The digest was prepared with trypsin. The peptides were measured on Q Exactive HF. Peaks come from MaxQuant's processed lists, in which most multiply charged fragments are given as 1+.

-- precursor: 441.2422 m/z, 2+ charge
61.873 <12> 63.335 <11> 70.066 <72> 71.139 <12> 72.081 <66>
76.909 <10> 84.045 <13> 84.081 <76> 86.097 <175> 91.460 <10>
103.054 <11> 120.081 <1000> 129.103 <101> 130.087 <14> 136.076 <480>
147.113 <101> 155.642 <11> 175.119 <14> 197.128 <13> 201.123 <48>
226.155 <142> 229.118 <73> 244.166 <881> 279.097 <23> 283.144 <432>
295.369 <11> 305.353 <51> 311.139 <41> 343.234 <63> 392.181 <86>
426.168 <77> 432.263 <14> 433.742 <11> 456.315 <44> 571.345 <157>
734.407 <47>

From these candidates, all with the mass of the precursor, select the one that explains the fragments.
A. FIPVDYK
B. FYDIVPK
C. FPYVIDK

B, sequence FYDIVPK. b and y ions matched in the spectrum: 2 for A, 8 for B and 2 for C.

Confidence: very high
Peak identities: 147.113: y1; 244.166: y2; 343.234: y3; 456.315: y4; 571.345: y5; 734.407: y6; 311.139: b2; 426.168: b3; 129.103: y1-H2O; 130.087: y1-NH3; 226.155: y2-H2O; 283.144: a2; 197.128: int(VP); 201.123: int(DI-CO); 229.118: int(DI); 279.097: int(YD); 392.181: int(YDI); 70.066: imm(P); 72.081: imm(V); 84.081: imm(K-NH3); 86.097: imm(L/I); 120.081: imm(F); 136.076: imm(Y)